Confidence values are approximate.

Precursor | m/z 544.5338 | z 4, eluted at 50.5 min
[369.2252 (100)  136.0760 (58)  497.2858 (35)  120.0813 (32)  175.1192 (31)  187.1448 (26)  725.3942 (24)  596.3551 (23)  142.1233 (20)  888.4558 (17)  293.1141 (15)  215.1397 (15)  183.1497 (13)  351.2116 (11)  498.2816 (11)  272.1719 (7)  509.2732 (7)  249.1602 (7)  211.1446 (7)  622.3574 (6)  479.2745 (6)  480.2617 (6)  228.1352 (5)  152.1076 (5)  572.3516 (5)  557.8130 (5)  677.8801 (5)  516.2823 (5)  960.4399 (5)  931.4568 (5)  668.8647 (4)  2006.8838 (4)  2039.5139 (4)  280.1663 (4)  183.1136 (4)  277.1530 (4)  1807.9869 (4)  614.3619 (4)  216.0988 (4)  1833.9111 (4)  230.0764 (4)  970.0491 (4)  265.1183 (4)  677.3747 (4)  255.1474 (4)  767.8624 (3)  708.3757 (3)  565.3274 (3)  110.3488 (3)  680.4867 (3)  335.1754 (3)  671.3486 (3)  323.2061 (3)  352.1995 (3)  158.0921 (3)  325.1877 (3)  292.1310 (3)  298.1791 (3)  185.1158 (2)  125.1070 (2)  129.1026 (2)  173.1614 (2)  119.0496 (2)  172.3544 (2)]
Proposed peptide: LTPISAFSQDNIYEVQPPR 90%
Mods: none | Molecular formula: C98H151N25O31 | Monoisotopic mass: 2174.1008 Da | Explained intensity: 77% | Protein: Polyphosphoinositide phosphatase (FIG4, Q92562) | Neutral mass: 2174.106 Da | Stretches of unproven order: L1-T2, P3-I12
What each peak is: 120.0813: imm. F | 136.0760: imm. Y | 158.0921: y1-NH3+ | 175.1192: y1+ | 183.1497: internal PI-CO | 185.1158: y3++ | 187.1448: a2+ | 211.1446: internal PI | 215.1397: b2+ | 216.0988: internal SQ | 228.1352: internal NI | 230.0764: internal DN | 249.1602: internal IY-CO | 255.1474: y2-NH3+ | 265.1183: internal YE-CO | 272.1719: y2+ | 277.1530: internal IY | 280.1663: internal PIS-H2O | 293.1141: internal YE | 298.1791: internal PIS | 325.1877: internal VQP | 351.2116: y3-H2O+ | 352.1995: y3-NH3+ | 369.2252: y3+ | 479.2745: y4-H2O+ | 480.2617: y4-NH3+ | 497.2858: y4+ | 516.2823: internal PISAF | 596.3551: y5+ | 708.3757: y6-NH3+ | 725.3942: y6+ | 888.4558: y7+

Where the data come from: The analysed material came from Homo sapiens. Digestion was done with trypsin. Ions fragmented via HCD.